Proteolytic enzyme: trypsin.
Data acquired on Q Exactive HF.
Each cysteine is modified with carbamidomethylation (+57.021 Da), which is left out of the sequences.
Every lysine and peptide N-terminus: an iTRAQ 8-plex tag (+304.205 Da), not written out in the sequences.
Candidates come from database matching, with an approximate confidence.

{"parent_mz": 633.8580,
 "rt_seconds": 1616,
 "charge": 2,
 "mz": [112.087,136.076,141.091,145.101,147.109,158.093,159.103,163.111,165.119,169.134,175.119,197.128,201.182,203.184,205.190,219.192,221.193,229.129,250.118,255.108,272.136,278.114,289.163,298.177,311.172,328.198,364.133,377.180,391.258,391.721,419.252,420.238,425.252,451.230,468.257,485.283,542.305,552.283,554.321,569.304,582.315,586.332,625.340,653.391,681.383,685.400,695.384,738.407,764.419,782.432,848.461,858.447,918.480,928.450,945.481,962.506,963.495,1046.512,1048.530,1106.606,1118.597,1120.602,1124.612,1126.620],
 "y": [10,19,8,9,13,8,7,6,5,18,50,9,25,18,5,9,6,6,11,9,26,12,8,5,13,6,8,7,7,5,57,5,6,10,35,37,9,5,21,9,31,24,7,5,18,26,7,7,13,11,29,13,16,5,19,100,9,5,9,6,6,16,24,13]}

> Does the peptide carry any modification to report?
No modification to report.

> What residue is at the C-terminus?
R, that is, arginine.

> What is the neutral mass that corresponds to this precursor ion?
That works out to 1265.701 Da: (m/z − 1.00728) × 2.

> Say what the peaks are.
112.087 = immonium R-17, 136.076 = immonium Y, 158.093 = y1-17, 169.134 = internal-PV-28, 175.119 = y1, 197.128 = internal-PV, 272.136 = y2-17, 289.163 = y2, 298.177 = internal-VTP, 311.172 = internal-PVN, 391.258 = a1, 419.252 = b1, 468.257 = y4-17, 485.283 = y4, 554.321 = a2, 569.304 = y5-17, 582.315 = b2, 586.332 = y5, 625.340 = prec-17(2+), 653.391 = a3, 681.383 = b3, 685.400 = y6, 764.419 = b4-18, 782.432 = b4, 848.461 = y7

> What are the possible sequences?
NYVTPVNR
Conf.: 99%
Other possibilities: none in contention

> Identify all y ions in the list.
y1, y2, y4, y5, y6 and y7.

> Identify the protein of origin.
Growth factor receptor-bound protein 2 (GRB2, A0A452ET74), residues 208 to 215.

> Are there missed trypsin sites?
None.

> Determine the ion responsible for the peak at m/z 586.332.
The signal at m/z 586.332 is annotated y5: the last 5 residues (TPVNR), charge 1+.